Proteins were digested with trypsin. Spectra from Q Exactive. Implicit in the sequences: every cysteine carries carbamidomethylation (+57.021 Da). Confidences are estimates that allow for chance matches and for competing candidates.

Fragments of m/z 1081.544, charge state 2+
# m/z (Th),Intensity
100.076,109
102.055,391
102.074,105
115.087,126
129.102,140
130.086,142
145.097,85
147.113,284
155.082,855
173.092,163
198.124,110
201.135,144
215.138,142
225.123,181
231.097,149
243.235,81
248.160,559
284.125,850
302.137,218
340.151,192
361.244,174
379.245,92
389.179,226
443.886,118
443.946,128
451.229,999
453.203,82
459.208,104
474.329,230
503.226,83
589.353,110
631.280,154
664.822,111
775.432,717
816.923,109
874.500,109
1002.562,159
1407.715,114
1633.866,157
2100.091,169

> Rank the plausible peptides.
ATELDPQYNQGAVWDLLTK, high, 99%

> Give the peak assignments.
imm E at 102.055; y1-H2O at 129.102; y1-NH3 at 130.086; a2 at 145.097; y1 at 147.113; b2-H2O at 155.082; b2 at 173.092; int(LT) at 215.138; int(TE) at 231.097; y2 at 248.160; b3-H2O at 284.125; b3 at 302.137; y3 at 361.244; int(PQY) at 389.179; int(TELD) at 459.208; y4 at 474.329; int(PQYN) at 503.226; y5 at 589.353; int(PQYNQ) at 631.280; y6 at 775.432; y14++ at 816.923; y7 at 874.500; y9 at 1002.562; y12 at 1407.715

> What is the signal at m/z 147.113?
Peak m/z 147.113 -> y1: the last residue (K), charge 1+.